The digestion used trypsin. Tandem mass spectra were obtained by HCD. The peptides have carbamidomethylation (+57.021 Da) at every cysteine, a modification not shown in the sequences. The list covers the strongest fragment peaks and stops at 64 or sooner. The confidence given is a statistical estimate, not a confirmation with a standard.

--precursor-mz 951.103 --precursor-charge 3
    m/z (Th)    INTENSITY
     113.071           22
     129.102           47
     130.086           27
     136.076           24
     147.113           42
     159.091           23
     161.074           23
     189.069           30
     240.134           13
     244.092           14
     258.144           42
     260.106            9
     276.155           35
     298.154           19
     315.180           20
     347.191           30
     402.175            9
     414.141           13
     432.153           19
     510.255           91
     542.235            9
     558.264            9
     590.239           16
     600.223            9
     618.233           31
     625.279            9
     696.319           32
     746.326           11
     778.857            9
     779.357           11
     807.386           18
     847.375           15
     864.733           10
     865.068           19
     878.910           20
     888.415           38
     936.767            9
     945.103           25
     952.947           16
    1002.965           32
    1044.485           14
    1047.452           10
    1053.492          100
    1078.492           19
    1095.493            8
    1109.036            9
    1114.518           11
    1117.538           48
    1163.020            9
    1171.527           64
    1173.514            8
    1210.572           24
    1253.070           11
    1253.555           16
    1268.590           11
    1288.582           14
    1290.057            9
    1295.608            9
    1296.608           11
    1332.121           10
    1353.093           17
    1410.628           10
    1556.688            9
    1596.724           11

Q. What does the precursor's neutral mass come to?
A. Neutral mass = 3 × (m/z − 1.00728) = 2850.287 Da.

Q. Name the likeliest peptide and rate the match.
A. GMAGDWKTTFTVAQNERFDADYAEK
Conf.: 0.99
Other possibilities: none

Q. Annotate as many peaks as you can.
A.
129.102,y1-H2O
130.086,y1-NH3
136.076,imm. Y
147.113,y1
159.091,imm. W
161.074,a2
189.069,b2
244.092,internal NE
258.144,y2-H2O
260.106,b3
276.155,y2
315.180,internal WK
347.191,y3
414.141,b5-H2O
432.153,b5
510.255,y4
590.239,a6
600.223,b6-H2O
618.233,b6
625.279,y5
696.319,y6
746.326,b7
778.857,y13++
779.357,y13++ isotope
847.375,b8
864.733,y22+++
865.068,y22+++ isotope
878.910,y15++
888.415,y23+++
945.103,prec-H2O+++
1002.965,y17++
1044.485,y18-H2O++
1053.492,y18++
1078.492,b19++
1095.493,b10
1109.036,y19-NH3++
1114.518,y9
1117.538,y19++
1163.020,b21-NH3++
1171.527,b21++
1210.572,y20++
1253.070,b22++
1288.582,b23++
1295.608,b12
1296.608,y22++
1332.121,y23++
1353.093,b24++
1556.688,y13